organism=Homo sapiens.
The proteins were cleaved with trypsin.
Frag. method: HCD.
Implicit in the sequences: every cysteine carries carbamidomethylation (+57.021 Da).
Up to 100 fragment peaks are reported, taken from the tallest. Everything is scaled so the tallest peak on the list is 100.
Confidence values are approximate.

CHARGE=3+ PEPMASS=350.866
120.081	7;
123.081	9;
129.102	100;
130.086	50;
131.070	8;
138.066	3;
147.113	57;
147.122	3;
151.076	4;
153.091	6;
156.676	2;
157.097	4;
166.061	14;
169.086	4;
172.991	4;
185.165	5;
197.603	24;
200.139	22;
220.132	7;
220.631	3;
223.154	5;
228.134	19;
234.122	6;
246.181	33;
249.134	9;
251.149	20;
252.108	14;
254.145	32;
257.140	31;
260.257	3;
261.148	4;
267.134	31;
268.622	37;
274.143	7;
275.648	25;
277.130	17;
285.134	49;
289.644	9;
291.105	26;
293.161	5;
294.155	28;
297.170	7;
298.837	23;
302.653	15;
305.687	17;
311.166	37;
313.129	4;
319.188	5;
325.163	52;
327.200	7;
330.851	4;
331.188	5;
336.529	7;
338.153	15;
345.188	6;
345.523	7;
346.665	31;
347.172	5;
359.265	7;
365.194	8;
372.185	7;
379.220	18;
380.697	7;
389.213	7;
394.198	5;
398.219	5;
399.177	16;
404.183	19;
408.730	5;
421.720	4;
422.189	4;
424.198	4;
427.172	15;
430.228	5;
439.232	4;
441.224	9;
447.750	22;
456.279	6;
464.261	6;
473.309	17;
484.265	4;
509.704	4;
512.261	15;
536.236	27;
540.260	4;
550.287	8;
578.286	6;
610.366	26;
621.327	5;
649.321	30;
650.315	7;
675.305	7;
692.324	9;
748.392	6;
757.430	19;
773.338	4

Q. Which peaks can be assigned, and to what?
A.
| m/z | ion |
|---|---|
| 147.113 | y1 |
| 246.181 | y2 |
| 359.265 | y3 |
| 473.309 | y4 |
| 610.366 | y5 |
| 305.687 | y5^2 |
| 757.430 | y6 |
| 379.220 | y6^2 |
| 447.750 | y7^2 |
| 298.837 | y7^3 |
| 157.097 | b1 |
| 294.155 | b2 |
| 441.224 | b3 |
| 578.286 | b4 |
| 289.644 | b4^2 |
| 692.324 | b5 |
| 346.665 | b5^2 |
| 130.086 | y1-NH3 |
| 456.279 | y4-NH3 |
| 297.170 | y5-NH3^2 |
| 439.232 | y7-NH3^2 |
| 675.305 | b5-NH3 |
| 338.153 | b5-NH3^2 |
| 394.198 | b6-H2O^2 |
| 129.102 | a1 |
| 550.287 | a4 |
| 345.188 | p-NH3^3 |
| 327.200 | int NLV |
| 365.194 | int HNL |
| 399.177 | int FHN |
| 464.261 | int HNLV |
| 512.261 | int FHNL |
| 536.236 | int HFHN |
| 120.081 | immonium F |
| 345.523 | p-NH3^3 M+1 |

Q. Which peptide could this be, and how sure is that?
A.
1) [Carbamyl]-LHFHNLVK: confident